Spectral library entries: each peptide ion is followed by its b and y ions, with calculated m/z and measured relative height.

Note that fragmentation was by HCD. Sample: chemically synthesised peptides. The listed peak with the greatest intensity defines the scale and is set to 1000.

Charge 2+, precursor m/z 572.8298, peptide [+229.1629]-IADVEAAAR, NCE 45
175.119	1000 <y1>
246.156	90 <y2>
343.254	210 <b1>
388.230	410 <y4>
414.291	130 <b2>
517.273	50 <y5>
529.318	650 <b3>
616.341	390 <y6>
628.387	270 <b4>
757.429	240 <b5>
802.405	80 <y8>
828.466	90 <b6>

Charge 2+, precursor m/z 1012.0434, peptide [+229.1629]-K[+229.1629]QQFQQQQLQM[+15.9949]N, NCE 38
133.061	180 <y1>
280.096	430 <y2>
408.155	100 <y3>
521.239	30 <y4>
587.428	380 <b1>
623.869	650 <b6 2+>
687.898	970 <b7 2+>
715.487	200 <b2>
751.928	1000 <b8 2+>
808.470	310 <b9 2+>
843.545	270 <b3>
872.499	130 <b10 2+>
990.614	180 <b4>
1118.672	230 <b5>
1246.731	180 <b6>
1374.789	110 <b7>
1502.848	70 <b8>
1615.932	10 <b9>

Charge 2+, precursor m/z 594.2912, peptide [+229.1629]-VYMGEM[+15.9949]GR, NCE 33
175.119	230 <y1>
232.140	140 <y2>
329.239	940 <b1>
379.176	290 <y3>
492.302	290 <b2>
565.240	110 <y5>
623.342	350 <b3>
680.364	200 <b4>
696.280	110 <y6>
809.406	1000 <b5>
859.344	450 <y7>
956.442	140 <b6>
1013.463	110 <b7>

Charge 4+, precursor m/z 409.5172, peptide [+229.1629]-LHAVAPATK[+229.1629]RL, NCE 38
132.102	10 <y1>
240.660	1000 <b2 2+>
276.179	280 <b3 2+>
288.203	20 <y2>
305.538	60 <y6 3+>
323.234	10 <y3 2+>
325.713	60 <b4 2+>
343.254	750 <b1>
361.232	40 <b5 2+>
362.240	10 <y8 3+>
373.758	50 <y4 2+>
409.276	180 <y5 2+>
457.803	780 <y6 2+>
480.313	800 <b2>
493.321	620 <y7 2+>
542.856	250 <y8 2+>
551.350	340 <b3>
578.374	120 <y9 2+>
650.419	30 <b4>
721.456	20 <b5>
817.546	20 <y5>
914.598	40 <y6>
985.636	10 <y7>

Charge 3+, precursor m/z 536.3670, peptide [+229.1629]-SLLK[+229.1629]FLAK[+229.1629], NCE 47
317.202	970 <b1>
376.276	690 <y1>
430.286	1000 <b2>
447.313	920 <y2>
450.818	450 <b4 2+>
524.352	310 <b5 2+>
532.865	110 <y5 2+>
543.370	630 <b3>
560.397	890 <y3>
580.894	150 <b6 2+>
589.407	110 <y6 2+>
616.413	50 <b7 2+>
645.949	50 <y7 2+>
707.465	590 <y4>
900.628	70 <b4>
1047.697	60 <b5>

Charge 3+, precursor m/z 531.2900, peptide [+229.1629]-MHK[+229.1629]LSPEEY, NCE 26
182.081	210 <y1>
311.124	30 <y2>
361.211	10 <b1>
428.267	160 <b3 2+>
484.809	230 <b4 2+>
528.325	1000 <b5 2+>
537.219	150 <y4>
576.852	10 <b6 2+>
624.251	30 <y5>
641.373	590 <b7 2+>
705.894	690 <b8 2+>

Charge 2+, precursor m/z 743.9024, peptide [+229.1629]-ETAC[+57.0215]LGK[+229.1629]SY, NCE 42
182.081	30 <y1>
269.113	20 <y2>
359.213	1000 <b1>
460.260	700 <b2>
531.298	520 <b3>
609.849	80 <b7 2+>
626.371	150 <y3>
653.365	30 <b8 2+>
683.393	400 <y4>
691.328	640 <b4>
796.477	170 <y5>
804.412	180 <b5>
861.434	170 <b6>
956.507	110 <y6>
1027.544	80 <y7>
1128.592	80 <y8>

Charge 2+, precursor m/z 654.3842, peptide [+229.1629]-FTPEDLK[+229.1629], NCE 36
376.276	350 <y1>
377.239	660 <b1>
415.745	70 <y5 2+>
466.269	40 <y6 2+>
478.286	650 <b2>
489.360	950 <y2>
604.387	200 <y3>
704.382	120 <b4>
733.429	50 <y4>
819.409	750 <b5>
830.482	1000 <y5>
931.530	420 <y6>
932.493	160 <b6>

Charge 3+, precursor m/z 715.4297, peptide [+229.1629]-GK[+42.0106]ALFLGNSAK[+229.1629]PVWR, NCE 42
175.119	650 <y1>
229.152	60 <b2 2+>
264.671	50 <b3 2+>
287.192	160 <b1>
321.213	40 <b4 2+>
361.198	130 <y2>
394.747	20 <b5 2+>
457.297	620 <b2>
457.792	20 <y5 2+>
460.267	30 <y3>
493.311	60 <y6 2+>
528.334	1000 <b3>
536.827	40 <y7 2+>
557.319	450 <y4>
593.848	50 <y8 2+>
622.359	40 <y9 2+>
641.418	830 <b4>
678.901	50 <y10 2+>
752.435	40 <y11 2+>
788.487	380 <b5>
794.485	80 <b11 2+>
844.496	40 <y13 2+>
901.571	120 <b6>
914.577	40 <y5>
958.592	80 <b7>
985.585	80 <b14 2+>
1072.635	90 <b8>
1159.667	30 <b9>
1186.689	30 <y8>
1230.704	40 <b10>
1243.711	170 <y9>
1356.795	70 <y10>
1503.863	50 <y11>
1616.947	20 <y12>